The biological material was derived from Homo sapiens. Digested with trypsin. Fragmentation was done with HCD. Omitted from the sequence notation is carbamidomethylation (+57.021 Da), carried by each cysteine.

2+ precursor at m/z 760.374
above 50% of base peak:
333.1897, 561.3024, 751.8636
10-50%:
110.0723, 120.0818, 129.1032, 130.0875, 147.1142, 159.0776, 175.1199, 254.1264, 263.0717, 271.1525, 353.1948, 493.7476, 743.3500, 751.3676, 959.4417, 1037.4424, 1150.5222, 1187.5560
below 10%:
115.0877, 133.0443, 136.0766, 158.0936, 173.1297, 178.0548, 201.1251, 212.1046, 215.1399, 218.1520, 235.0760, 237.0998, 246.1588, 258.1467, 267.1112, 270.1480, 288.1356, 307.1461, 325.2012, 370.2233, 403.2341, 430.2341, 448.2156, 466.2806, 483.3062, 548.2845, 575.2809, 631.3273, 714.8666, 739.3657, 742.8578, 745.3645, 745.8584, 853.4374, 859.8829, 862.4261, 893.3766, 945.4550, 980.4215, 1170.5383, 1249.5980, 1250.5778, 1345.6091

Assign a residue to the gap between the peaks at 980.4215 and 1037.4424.
Gap of 57.0209 observed, consistent with residue mass 57.0215 for glycine (G).

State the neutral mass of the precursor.
1518.733 Da, obtained as 2 × (m/z − 1.00728).

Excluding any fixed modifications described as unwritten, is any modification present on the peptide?
Yes, the peptide is modified: deamidation on N9.

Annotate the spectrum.
Imm-C(cam)	133.0443
y1-NH3	158.0936
internal SA	159.0776
y1	175.1199
y2	246.1588
b2-NH3	254.1264
internal IGS	258.1467
b2	271.1525
y3	333.1897
b3-NH3	353.1948
b3	370.2233
y4	448.2156
b4-NH3	466.2806
b4	483.3062
y5	561.3024
precursor-H2O^2	751.3676
precursor-NH3^2	751.8636
y8	893.3766
b9	959.4417
y9	980.4215
y10	1037.4424
y11	1150.5222
b11-NH3	1170.5383
b11	1187.5560
y12	1249.5980
b13	1345.6091

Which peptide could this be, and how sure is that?
NRVIGSGCN(+0.98)LDSAR
Match probability: 0.99

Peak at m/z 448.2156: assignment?
The peak at m/z 448.2156 is y4: the last 4 residues (DSAR), charge 1+.

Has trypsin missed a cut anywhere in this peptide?
Yes: after R2 (1 in all).

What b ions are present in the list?
b2, b3, b4, b9, b11 and b13.

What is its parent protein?
L-lactate dehydrogenase A-like 6A (LDHAL6A, Q6ZMR3), residues 156 to 169 (shared; other genes: 1).